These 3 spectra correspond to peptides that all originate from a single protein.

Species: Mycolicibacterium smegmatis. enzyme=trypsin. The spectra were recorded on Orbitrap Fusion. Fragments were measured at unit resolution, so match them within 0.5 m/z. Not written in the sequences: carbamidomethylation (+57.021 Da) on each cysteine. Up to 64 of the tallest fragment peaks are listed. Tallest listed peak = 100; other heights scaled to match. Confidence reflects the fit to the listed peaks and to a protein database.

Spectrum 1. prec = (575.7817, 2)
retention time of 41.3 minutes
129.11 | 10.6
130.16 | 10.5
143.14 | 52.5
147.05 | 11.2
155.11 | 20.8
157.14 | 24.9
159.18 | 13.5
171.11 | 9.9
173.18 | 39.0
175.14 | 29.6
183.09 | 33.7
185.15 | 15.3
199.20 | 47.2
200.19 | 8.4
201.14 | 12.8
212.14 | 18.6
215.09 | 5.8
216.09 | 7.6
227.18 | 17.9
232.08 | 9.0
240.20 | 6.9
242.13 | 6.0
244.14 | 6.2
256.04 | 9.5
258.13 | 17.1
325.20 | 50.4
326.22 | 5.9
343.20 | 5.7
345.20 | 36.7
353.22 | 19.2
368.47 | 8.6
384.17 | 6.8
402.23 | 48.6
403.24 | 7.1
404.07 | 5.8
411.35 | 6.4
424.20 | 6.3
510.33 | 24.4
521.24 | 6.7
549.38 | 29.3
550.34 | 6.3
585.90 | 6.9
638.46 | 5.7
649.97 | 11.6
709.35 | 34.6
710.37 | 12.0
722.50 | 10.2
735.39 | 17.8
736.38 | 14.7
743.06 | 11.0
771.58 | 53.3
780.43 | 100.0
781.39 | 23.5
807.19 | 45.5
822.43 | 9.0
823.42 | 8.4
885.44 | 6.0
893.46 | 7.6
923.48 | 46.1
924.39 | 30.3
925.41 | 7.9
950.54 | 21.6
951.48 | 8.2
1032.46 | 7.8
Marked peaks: {"147.05": "y1 +K", "345.20": "y3 +PT", "402.23": "y4 +G", "549.38": "y5 +F", "709.35": "y6 +C", "780.43": "y7 +A", "893.46": "y8 +I", "950.54": "y9 +G", "201.14": "b2 +EA", "258.13": "b3 +G", "129.11": "y1-H2O", "384.17": "y4-H2O", "183.09": "b2-H2O", "240.20": "b3-H2O", "353.22": "b4-H2O", "424.20": "b5-H2O", "885.44": "b9-H2O", "173.18": "a2", "343.20": "a4", "403.24": "y4 M+1", "550.34": "y5 M+1", "710.37": "y6 M+1", "781.39": "y7 M+1", "951.48": "y9 M+1"}
Peptide: EAGIACFGPTK (prob. 0.99)

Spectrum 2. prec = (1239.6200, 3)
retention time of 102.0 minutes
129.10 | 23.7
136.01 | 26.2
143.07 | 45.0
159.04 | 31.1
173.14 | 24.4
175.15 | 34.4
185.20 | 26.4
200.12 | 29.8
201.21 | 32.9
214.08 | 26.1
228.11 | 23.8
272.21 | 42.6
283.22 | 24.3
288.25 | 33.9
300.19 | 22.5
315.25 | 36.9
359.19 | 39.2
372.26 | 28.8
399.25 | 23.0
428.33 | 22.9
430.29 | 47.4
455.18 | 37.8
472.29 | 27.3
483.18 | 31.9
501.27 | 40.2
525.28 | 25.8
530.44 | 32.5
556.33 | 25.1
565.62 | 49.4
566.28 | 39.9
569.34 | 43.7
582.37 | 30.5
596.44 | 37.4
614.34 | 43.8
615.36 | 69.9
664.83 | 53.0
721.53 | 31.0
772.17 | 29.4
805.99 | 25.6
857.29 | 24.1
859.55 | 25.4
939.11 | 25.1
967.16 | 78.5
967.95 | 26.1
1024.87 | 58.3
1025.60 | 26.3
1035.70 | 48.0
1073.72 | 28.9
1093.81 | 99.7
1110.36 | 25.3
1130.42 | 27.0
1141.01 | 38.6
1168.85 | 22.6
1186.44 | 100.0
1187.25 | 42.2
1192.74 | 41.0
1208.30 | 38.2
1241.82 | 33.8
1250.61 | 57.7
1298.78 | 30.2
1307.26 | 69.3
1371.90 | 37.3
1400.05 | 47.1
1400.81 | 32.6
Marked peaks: {"175.15": "y1 +R", "272.21": "y2 +P", "428.33": "y3 +R", "582.37": "y5 +PG", "859.55": "y7 +NY", "430.29": "y7 2+", "530.44": "y9 2+ +AE", "1130.42": "y10 +A", "615.36": "y11 2+ +V", "721.53": "y13 2+ +IV", "857.29": "y16 2+ +AVT", "967.16": "y18 2+ +GY", "1024.87": "y19 2+ +D", "1250.61": "y22 2+ +QWH", "1400.05": "y25 2+ +GEL", "1168.85": "y32 3+", "143.07": "b2 +AA", "214.08": "b3 +A", "315.25": "b4 +T", "372.26": "b5 +G", "501.27": "b6 +E", "614.34": "b7 +L", "772.17": "y14 2+ or b9", "136.01": "imm Y", "159.04": "imm W"}
Peptide: AAATGELASFGELQWHDGYAVTIVVAAENYPGRPR (prob. 0.99)

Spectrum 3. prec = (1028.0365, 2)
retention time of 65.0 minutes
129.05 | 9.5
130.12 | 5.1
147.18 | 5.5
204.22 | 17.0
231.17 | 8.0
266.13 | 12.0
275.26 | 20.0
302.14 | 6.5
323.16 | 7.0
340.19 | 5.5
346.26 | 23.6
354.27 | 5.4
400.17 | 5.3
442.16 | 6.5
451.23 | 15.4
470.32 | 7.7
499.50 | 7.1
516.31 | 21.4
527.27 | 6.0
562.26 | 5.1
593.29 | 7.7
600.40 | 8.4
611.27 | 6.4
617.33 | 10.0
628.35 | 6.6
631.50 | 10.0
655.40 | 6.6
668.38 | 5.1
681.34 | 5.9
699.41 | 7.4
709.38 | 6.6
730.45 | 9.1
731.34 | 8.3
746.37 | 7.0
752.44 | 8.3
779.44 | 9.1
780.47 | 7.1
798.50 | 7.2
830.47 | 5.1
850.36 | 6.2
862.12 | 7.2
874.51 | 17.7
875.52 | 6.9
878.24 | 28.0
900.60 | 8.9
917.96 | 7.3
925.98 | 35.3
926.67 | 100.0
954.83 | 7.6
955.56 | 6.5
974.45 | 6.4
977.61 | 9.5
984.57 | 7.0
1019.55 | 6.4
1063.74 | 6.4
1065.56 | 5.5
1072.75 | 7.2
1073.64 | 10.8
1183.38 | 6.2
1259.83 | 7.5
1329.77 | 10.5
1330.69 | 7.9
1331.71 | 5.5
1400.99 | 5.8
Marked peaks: {"147.18": "y1 +K", "204.22": "y2 +G", "275.26": "y3 +A", "346.26": "y4 +A", "516.31": "y6 +GL", "631.50": "y7 +D", "746.37": "y8 +D", "874.51": "y9 +K", "1072.75": "y11 +VV", "1329.77": "y13 +AW", "925.98": "y19 2+", "302.14": "b3 +FGP", "470.32": "b5 +PA", "527.27": "b6 +G", "655.40": "b7 +Q", "709.38": "b8-NH3", "779.44": "b9-H2O", "1065.56": "b11-NH3", "875.52": "y9 M+1", "1330.69": "y13 M+1"}
Peptide: FGPPAGQAAWVVKDDGLAAGK (prob. 0.99)

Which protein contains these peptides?
Phosphoribosylamine--glycine ligase (purD, I7GFT2).

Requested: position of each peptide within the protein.
EAGIACFGPTK (84-94), FGPPAGQAAWVVKDDGLAAGK (136-156), AAATGELASFGELQWHDGYAVTIVVAAENYPGRPR (309-343).

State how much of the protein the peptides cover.
Covered residues: 67/422 (16%).